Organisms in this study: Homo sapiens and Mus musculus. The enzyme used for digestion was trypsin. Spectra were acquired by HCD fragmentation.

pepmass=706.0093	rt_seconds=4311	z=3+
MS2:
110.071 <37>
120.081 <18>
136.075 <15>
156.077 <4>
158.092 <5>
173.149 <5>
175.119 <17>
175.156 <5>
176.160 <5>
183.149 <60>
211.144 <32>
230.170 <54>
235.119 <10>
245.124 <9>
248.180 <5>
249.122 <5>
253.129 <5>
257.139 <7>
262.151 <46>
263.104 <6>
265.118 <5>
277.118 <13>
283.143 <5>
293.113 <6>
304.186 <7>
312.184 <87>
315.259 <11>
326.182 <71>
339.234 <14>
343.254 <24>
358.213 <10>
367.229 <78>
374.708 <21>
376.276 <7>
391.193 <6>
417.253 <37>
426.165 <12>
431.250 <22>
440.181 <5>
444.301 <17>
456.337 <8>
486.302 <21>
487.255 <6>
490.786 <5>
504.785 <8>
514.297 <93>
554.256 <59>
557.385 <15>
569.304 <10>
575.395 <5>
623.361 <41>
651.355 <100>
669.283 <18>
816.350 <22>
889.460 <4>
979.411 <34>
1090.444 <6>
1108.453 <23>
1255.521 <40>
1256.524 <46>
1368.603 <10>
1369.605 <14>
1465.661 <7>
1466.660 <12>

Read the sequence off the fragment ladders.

From precursor m/z 706.0093 and charge 3+, the neutral mass comes to 2115.006 Da.

y ions, from the C-terminus, starting at water plus a proton (19.018):
y1 175.119: +156.101 = R
y2 262.151: +87.032 = S
y3 391.193: +129.042 = E
y4 554.256: +163.063 = Y
y5 669.283: +115.027 = D
y6 816.350: +147.067 = F
y7 979.411: +163.061 = Y
y8 1108.453: +129.042 = E
y9 1255.521: +147.068 = F
y10 1368.603: +113.082 = L/I
y11 1465.661: +97.058 = P
Interval from the last y ion to the full peptide (MH+): 650.35 = a gap (residues unknown)

From a start of one proton (1.007), the b ions read from the N-terminal end:
b1 367.229: +366.222 = H with the terminal +229.16
b2 514.297: +147.068 = F
b3 651.355: +137.058 = H

So the match is [+229.1629]-HFHPLFEYFDYESR, and its mass works out to 2115.005 Da. Telling L from I takes more than these masses.

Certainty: 0.99
Assigned peaks: 175.119 is y1, 262.151 is y2, 391.193 is y3, 554.256 is y4, 669.283 is y5, 816.350 is y6, 979.411 is y7, 1108.453 is y8, 1255.521 is y9, 1368.603 is y10, 1465.661 is y11, 367.229 is b1, 514.297 is b2, 651.355 is b3, 326.182 is b3++, 374.708 is b4++, 431.250 is b5++, 504.785 is b6++, 569.304 is b7++, 158.092 is y1-NH3, 245.124 is y2-NH3, 1090.444 is y8-H2O, 339.234 is a1, 486.302 is a2, 623.361 is a3, 183.149 is PL-CO internal, 211.144 is PL internal, 235.119 is HP internal, 249.122 is FE-CO internal, 263.104 is FD internal, 265.118 is EY-CO internal, 277.118 is FE internal, 293.113 is EY internal, 358.213 is PLF internal, 426.165 is YFD internal, 440.181 is FEY internal, 487.255 is PLFE internal, 110.071 is imm. H, 120.081 is imm. F, 136.075 is imm. Y, 230.170 is intact tag, 1256.524 is y9 isotope, 1369.605 is y10 isotope